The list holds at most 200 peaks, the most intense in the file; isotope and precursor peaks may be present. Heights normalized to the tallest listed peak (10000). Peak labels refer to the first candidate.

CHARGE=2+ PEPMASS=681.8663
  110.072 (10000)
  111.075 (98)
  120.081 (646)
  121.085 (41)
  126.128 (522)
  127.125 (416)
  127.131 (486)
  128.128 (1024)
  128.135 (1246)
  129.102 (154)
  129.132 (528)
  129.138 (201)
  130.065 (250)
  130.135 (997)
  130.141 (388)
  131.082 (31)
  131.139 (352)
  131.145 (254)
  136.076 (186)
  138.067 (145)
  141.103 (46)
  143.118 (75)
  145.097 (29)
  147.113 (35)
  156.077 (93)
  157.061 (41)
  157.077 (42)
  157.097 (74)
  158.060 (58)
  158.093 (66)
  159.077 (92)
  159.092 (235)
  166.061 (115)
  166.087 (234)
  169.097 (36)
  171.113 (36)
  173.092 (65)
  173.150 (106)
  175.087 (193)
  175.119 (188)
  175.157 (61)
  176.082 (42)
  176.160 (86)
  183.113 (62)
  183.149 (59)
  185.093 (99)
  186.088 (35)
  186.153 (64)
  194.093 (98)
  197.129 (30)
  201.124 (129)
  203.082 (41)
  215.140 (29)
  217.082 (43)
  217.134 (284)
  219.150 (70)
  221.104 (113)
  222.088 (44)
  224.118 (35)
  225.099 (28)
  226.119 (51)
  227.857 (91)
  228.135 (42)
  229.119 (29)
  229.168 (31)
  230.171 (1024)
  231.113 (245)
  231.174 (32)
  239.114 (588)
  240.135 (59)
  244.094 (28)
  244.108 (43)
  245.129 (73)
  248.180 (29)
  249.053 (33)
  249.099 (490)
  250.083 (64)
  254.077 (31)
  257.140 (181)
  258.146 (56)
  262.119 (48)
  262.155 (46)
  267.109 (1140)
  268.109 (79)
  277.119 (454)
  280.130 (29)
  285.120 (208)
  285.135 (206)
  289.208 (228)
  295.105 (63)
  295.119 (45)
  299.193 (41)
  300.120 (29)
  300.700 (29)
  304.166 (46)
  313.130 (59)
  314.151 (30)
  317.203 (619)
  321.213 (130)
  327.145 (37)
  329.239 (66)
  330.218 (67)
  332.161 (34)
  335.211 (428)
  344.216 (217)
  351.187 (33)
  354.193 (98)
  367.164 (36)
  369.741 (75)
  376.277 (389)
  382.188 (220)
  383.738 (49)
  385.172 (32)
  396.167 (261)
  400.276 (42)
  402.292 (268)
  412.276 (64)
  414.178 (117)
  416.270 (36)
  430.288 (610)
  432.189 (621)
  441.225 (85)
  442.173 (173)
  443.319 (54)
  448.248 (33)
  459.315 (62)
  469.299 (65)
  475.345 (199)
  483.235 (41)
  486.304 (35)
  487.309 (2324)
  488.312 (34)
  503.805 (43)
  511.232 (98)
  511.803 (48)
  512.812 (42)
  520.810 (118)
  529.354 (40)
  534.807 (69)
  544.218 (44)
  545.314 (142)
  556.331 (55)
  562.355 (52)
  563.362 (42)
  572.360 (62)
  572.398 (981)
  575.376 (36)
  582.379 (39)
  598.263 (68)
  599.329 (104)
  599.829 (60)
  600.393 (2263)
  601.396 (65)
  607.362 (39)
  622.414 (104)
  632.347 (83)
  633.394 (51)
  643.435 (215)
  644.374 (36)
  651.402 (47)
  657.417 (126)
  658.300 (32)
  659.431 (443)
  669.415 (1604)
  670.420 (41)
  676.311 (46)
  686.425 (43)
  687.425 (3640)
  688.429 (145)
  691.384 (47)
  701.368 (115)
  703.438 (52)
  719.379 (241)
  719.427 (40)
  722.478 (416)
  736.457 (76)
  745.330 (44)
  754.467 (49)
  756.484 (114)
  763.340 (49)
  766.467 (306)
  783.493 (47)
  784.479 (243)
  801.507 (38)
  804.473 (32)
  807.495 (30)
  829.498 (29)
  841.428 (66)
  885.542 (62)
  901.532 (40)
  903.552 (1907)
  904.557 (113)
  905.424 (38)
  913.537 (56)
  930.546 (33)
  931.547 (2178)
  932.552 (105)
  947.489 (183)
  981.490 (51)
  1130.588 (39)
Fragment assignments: 166.09 -> y1; 432.19 -> y3; 676.31 -> y5; 763.34 -> y6; 317.20 -> b1; 430.29 -> b2; 487.31 -> b3; 600.39 -> b4; 687.43 -> b5; 784.48 -> b6; 931.55 -> b7; 534.81 -> b8++; 599.33 -> b9++; 277.12 -> y2-H2O; 414.18 -> y3-H2O; 658.30 -> y5-H2O; 745.33 -> y6-H2O; 412.28 -> b2-H2O; 469.30 -> b3-H2O; 582.38 -> b4-H2O; 669.42 -> b5-H2O; 766.47 -> b6-H2O; 913.54 -> b7-H2O; 289.21 -> a1; 402.29 -> a2; 459.32 -> a3; 572.40 -> a4; 659.43 -> a5; 756.48 -> a6; 903.55 -> a7; 143.12 -> LG-CO internal; 157.10 -> SP-CO internal; 171.11 -> LG internal; 183.11 -> IS-H2O internal; 185.09 -> SP internal; 201.12 -> IS internal; 217.13 -> PF-CO internal; 239.11 -> HE-CO internal; 240.14 -> GIS-H2O internal; 245.13 -> PF internal; 249.10 -> HE-H2O internal; 257.14 -> FH-CO internal; 258.15 -> GIS internal; 267.11 -> HE internal; 285.14 -> FH internal; 314.15 -> SPF-H2O internal; 332.16 -> SPF internal; 382.19 -> PFH internal; 511.23 -> PFHE internal; 110.07 -> imm. H; 120.08 -> imm. F; 230.17 -> cleaved tag; 126.13 -> reporter; 127.13 -> reporter; 127.13 -> reporter; 128.13 -> reporter; 128.14 -> reporter; 129.13 -> reporter; 129.14 -> reporter; 130.14 -> reporter; 130.14 -> reporter; 131.14 -> reporter; 131.15 -> reporter; 111.08 -> imm. H isotope; 121.09 -> imm. F isotope; 231.17 -> cleaved tag isotope; 268.11 -> HE internal isotope; 488.31 -> b3 isotope; 599.83 -> b9++ isotope; 601.40 -> b4 isotope; 670.42 -> b5-H2O isotope; 688.43 -> b5 isotope; 904.56 -> a7 isotope; 932.55 -> b7 isotope
Assignment: (+229.16)-SLGISPFHEF
Estimated probability: 99%
Mods: a TMT 6/10/11-plex tag on the N-terminus
Precursor error: -0.1 ppm
Matched intensity: 81%
Bonds covered: 9 of 9
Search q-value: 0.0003
Measured neutral mass: 1361.718 Da
Residues the ladder does not order: none

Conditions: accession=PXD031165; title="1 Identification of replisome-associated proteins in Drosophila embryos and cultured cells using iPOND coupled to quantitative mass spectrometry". The analysed material came from Drosophila melanogaster. Sample conditions: extract: iPOND streptavidin pull-down of EdU-labelled nascent chromatin; multiplexed conditions: EdU pulse and thymidine chase replicates. Proteins were cut into peptides with trypsin. The fragments were produced by HCD.